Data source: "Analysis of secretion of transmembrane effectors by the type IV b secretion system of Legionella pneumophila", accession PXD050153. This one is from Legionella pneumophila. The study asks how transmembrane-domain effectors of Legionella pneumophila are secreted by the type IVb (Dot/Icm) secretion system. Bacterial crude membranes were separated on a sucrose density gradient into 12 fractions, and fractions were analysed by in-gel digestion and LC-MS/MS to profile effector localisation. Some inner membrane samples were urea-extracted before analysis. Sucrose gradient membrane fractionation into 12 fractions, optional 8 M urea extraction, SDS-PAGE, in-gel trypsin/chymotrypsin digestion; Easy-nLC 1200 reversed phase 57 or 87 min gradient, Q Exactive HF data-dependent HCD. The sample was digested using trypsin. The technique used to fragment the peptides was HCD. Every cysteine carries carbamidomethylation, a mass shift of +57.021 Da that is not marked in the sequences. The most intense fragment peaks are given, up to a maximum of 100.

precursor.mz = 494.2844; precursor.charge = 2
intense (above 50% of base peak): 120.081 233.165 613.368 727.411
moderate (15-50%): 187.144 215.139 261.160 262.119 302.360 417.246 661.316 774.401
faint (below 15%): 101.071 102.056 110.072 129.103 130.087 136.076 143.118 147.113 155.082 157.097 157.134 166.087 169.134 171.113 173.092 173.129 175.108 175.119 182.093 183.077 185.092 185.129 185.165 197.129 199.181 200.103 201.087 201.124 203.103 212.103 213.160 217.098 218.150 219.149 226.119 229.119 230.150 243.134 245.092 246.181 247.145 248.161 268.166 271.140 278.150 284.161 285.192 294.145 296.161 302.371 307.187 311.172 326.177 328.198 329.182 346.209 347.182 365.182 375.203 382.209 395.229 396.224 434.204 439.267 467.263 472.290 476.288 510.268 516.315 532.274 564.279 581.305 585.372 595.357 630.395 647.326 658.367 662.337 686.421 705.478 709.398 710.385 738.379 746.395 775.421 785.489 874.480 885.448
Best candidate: LFNPVAQAK, high, 99%
Molecular formula: C46H74N12O12
Calculated mass: 986.5549 Da
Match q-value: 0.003
Observed mass: 986.554 Da
Order not fixed by the main ion series: none
Fragment matches: 233.165 [a2]; 613.368 [y6]; 120.081 [immonium F]; 727.411 [y7]; 261.160 [b2]; 417.246 [y4]; 262.119 [internal-FN]; 129.103 [y1-H2O]; 307.187 [y6++]; 516.315 [y5]; 147.113 [y1]; 346.209 [y3]; 874.480 [y8]; 218.150 [y2]; 311.172 [internal-NPV]; 375.203 [b3]; 396.224 [internal-PVAQ]; 197.129 [internal-PV]; 268.166 [internal-PVA]; 382.209 [internal-NPVA]; 130.087 [y1-NH3]; 467.263 [internal-PVAQA]; 329.182 [y3-NH3]; 169.134 [internal-PV-CO]; 710.385 [y7-NH3]; 212.103 [internal-NP]; 201.124 [y2-NH3]; 101.071 [immonium Q]; 200.103 [internal-AQ]; 328.198 [y3-H2O]; 143.118 [internal-VA-CO]; 271.140 [internal-AQA]; 171.113 [internal-VA]